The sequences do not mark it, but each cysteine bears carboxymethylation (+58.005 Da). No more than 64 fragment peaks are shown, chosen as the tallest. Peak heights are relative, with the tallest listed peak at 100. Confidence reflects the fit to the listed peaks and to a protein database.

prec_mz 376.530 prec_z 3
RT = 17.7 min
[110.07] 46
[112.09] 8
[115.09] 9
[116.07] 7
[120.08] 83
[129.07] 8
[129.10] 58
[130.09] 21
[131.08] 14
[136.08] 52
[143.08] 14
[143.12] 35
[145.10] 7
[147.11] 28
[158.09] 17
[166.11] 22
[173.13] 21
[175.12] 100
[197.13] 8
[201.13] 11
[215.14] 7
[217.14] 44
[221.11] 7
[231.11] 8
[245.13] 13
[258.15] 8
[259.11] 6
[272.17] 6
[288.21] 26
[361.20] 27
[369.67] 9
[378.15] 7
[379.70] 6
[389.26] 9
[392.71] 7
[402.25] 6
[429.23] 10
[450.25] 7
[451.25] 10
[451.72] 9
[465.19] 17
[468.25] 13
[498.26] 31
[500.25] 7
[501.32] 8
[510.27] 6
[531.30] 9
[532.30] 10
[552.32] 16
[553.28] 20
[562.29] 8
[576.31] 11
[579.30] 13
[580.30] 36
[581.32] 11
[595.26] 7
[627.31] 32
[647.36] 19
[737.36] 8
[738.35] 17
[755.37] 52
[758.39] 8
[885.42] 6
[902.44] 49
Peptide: KPFQEHWR
P(correct): 99%
Could also be: nothing close
Mods: none; Molecular formula: C53H74N16O12; Calculated mass: 1126.5672 Da; Explained intensity: 41%; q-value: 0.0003; Observed mass: 1126.568 Da
Annotation: immonium H = 110.07 | immonium R-NH3 = 112.09 | immonium F = 120.08 | y(1)-NH3 = 158.09 | y(1) = 175.12 | y(2) = 361.20 | y(5)-NH3²⁺ = 369.67 | y(6)²⁺ = 451.72 | y(3) = 498.26 | y(7)²⁺ = 500.25 | y(4) = 627.31 | y(5)-H2O = 737.36 | y(5)-NH3 = 738.35 | y(5) = 755.37 | y(6)-NH3 = 885.42 | y(6) = 902.44

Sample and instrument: Derived from Sus scrofa. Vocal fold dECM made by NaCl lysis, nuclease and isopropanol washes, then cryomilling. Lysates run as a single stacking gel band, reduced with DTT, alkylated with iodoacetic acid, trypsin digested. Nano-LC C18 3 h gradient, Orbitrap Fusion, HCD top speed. The sample: material: vocal fold; treatment: decellularized. enzyme=trypsin. Instrument: Orbitrap Fusion.